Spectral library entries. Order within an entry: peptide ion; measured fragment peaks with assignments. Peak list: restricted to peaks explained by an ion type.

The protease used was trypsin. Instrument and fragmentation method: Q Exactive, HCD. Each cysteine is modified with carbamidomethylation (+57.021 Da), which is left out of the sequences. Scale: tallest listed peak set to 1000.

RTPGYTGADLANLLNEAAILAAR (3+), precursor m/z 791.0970
175.118 102 = y1
186.086 49 = internal AN
199.179 66 = internal LL-CO
200.139 59 = internal NL-CO
201.123 49 = internal DL-CO
227.174 51 = internal LL
228.133 80 = internal NL
229.116 46 = internal DL
244.091 91 = internal NE
246.155 99 = y2
258.155 86 = b2
299.170 58 = internal LAN
317.191 196 = y3
341.216 50 = internal NLL
357.175 44 = internal LNE
430.275 262 = y4
460.215 123 = b9^2
507.752 42 = b10-H2O^2
516.756 217 = b10^2
543.271 63 = b11-H2O^2
543.358 209 = y5
552.275 223 = b11^2
575.291 108 = b5
600.290 61 = b12-H2O^2
609.296 269 = b12^2
614.395 351 = y6
656.832 46 = b13-H2O^2
657.330 72 = b13-NH3^2
665.838 531 = b13^2
676.337 78 = b6
685.432 449 = y7
722.379 82 = b14^2
779.404 43 = b15^2
785.416 64 = precursor-NH3^3
804.396 80 = b8
814.475 280 = y8
835.413 40 = b16-NH3^2
843.923 122 = b16^2
879.441 46 = b17^2
911.493 102 = y9-NH3
919.422 483 = b9
928.516 1000 = y9
1024.574 92 = y10-NH3
1032.506 169 = b10
1041.600 613 = y10
1103.543 231 = b11
1154.686 98 = y11
1217.585 328 = b12
1268.727 141 = y12
1330.668 143 = b13
1339.766 50 = y13
1443.753 85 = b14
How sure: 99%

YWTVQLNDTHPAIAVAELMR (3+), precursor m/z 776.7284
173.128 105 = internal TV-CO
175.118 149 = y1
185.128 91 = internal AI
201.123 80 = internal TV
228.133 77 = internal VQ
239.112 73 = internal TH
242.148 57 = internal QL
322.154 584 = a2
329.181 101 = internal TVQ
350.148 535 = b2
433.185 219 = b3-H2O
451.196 202 = b3
532.254 94 = b4-H2O
535.805 53 = y10^2
604.335 54 = y11^2
619.319 132 = y5
654.851 71 = y12^2
712.375 62 = y13^2
718.389 104 = y6
769.390 234 = y14^2
789.427 196 = y7
825.932 326 = y15^2
880.957 146 = y16-H2O^2
881.451 508 = y16-NH3^2
889.962 338 = y16^2
902.506 101 = y8
939.496 412 = y17^2
973.543 57 = y9
981.015 69 = y18-H2O^2
990.019 1000 = y18^2
1070.598 923 = y10
1083.059 59 = y19^2
1207.653 134 = y11
1308.706 72 = y12
How sure: 99%

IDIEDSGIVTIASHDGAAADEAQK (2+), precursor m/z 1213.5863
229.117 65 = b2
258.143 112 = y2-NH3
275.170 123 = y2
346.207 235 = y3
358.159 69 = internal DIE
473.184 75 = internal DIED
475.249 404 = y4
586.267 117 = b5
590.275 196 = y5
661.314 217 = y6
673.305 74 = b6
702.327 67 = a7
712.311 176 = b7-H2O
730.322 445 = b7
732.347 207 = y7
792.383 64 = y16^2
803.386 66 = y8
815.413 152 = a8
825.399 100 = b8-H2O
843.404 443 = b8
860.408 460 = y9
877.434 104 = y18^2
912.436 66 = y19-NH3^2
920.951 452 = y19^2
942.477 270 = b9
975.434 238 = y10
978.463 156 = y20^2
1025.513 237 = b10-H2O
1042.985 95 = y21^2
1099.526 330 = y22^2
1112.491 296 = y11
1138.593 137 = b11-H2O
1156.613 71 = b11
1157.041 66 = y23^2
1199.521 559 = y12
1204.582 341 = precursor-H2O^2
1252.552 67 = y13-H2O
1270.559 1000 = y13
1383.643 353 = y14
1466.682 80 = y15-H2O
1484.691 895 = y15
1566.757 244 = b15
1583.761 644 = y16
1694.818 124 = b17
1753.865 130 = y18
1765.850 108 = b18
1836.888 108 = b19
1840.895 81 = y19
1951.929 194 = b20
How sure: 99%